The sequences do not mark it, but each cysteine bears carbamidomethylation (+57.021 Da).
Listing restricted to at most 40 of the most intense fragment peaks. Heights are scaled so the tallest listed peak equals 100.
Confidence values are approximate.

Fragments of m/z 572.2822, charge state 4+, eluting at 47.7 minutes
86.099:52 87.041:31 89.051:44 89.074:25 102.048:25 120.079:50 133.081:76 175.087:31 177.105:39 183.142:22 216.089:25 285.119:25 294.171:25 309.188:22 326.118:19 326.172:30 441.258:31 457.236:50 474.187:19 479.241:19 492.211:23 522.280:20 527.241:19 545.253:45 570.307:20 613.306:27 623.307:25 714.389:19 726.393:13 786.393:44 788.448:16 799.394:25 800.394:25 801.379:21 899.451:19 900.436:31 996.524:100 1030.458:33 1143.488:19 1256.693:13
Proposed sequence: TTDNLLENEFLPLDTIYFK, probability 0.70 / TTDNLLENEFLPLDTLYFK, probability 0.20
The I/L forms fit the peaks equally well.
Identified fragments, taking the likeliest candidate:
m/z 457.236: y3 +YFK
m/z 786.393: y6 +DTI
m/z 996.524: y8 +PL
m/z 1256.693: y10 +FL
m/z 545.253: b5
m/z 1030.458: b9
m/z 527.241: b5-H2O
m/z 86.099: imm(L/I)
m/z 120.079: imm(F)

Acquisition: Sample conditions: organism: Helicobacter pylori. Proteins were proteolysed with trypsin.